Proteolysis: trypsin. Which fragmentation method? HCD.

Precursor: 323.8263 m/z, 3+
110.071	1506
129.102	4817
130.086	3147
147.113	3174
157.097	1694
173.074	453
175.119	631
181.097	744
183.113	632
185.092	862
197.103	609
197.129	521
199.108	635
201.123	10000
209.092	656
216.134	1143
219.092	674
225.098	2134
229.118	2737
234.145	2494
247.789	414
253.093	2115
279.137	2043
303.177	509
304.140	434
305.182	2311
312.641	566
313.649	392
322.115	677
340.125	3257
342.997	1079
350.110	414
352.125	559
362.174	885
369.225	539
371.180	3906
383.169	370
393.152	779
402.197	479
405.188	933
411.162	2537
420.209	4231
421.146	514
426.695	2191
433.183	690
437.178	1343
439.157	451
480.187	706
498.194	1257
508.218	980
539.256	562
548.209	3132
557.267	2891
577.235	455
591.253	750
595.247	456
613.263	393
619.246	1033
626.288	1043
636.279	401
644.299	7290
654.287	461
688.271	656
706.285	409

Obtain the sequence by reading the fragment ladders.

Given a precursor m/z of 323.8263 and a charge of 3+, the neutral mass equals 968.457 Da.

The y ions, taken from the C-terminus, build up from water plus a proton (19.018):
y1 147.113: +128.095 = K
y2 234.145: +87.032 = S
y3 305.182: +71.037 = A
y4 420.209: +115.027 = D
y5 557.267: +137.058 = H
y6 644.299: +87.032 = S
From the last y ion up to MH+: 325.17 = an unresolved gap

What the steps support is {325.17}SHDASK; they leave the rest open.

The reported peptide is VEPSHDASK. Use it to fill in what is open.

325.17 = VEP (calculated 325.164)
The whole peptide comes to 968.456 Da, against 968.457 measured.

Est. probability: 99%
Labelled peaks: 147.113 y1, 234.145 y2, 305.182 y3, 420.209 y4, 557.267 y5, 279.137 y5^2+, 644.299 y6, 371.180 y7^2+, 247.789 y7^3+, 229.118 b2, 129.102 y1-H2O, 130.086 y1-NH3, 216.134 y2-H2O, 402.197 y4-H2O, 539.256 y5-H2O, 626.288 y6-H2O, 313.649 y6-H2O^2+, 362.174 y7-H2O^2+, 426.695 y8-H2O^2+, 201.123 a2, 157.097 int PS-CO, 185.092 int PS, 197.103 int SH-CO, 225.098 int SH, 253.093 int HD, 322.115 int SHD-H2O, 340.125 int SHD, 411.162 int SHDA, 437.178 int PSHD, 508.218 int PSHDA, 595.247 int PSHDAS, 110.071 imm(H)